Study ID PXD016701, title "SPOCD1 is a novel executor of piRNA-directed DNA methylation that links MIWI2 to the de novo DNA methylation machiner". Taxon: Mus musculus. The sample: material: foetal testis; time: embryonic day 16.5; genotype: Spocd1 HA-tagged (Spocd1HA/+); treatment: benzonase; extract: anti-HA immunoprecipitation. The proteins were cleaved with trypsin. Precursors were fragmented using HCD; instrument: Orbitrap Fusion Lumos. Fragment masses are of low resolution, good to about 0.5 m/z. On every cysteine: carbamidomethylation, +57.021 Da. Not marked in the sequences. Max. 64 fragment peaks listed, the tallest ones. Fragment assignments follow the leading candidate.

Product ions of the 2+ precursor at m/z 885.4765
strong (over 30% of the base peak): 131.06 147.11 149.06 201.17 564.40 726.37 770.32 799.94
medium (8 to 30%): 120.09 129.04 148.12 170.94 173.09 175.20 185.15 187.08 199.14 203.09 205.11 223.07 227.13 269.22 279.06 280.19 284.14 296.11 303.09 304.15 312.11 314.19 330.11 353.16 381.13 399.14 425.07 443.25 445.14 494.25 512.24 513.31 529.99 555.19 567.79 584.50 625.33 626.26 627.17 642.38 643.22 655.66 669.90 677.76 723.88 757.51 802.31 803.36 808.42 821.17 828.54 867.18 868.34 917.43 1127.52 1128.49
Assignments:
y1 +R: 175.20
y5: 555.19
y6 +S: 642.38
y7 +C: 802.31
y8 +D: 917.43
y10 +PI: 1127.52
y10(2+): 564.40
b2 +SL: 201.17
b3 +L: 314.19
b3-18: 296.11
b5-18: 512.24
a2: 173.09
b6-18 or y6-17: 625.33
b5-18 isotope: 513.31
y7 isotope: 803.36
Peptide: SLLSELPIDCSPALVR [0.98]
Calculated monoisotopic mass: 1768.9393 Da; Matched intensity: 26%; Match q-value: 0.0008; From protein: GATOR1 complex protein NPRL3 (Nprl3, Q8VIJ8); Location: 269-284; Neutral mass: 1768.938 Da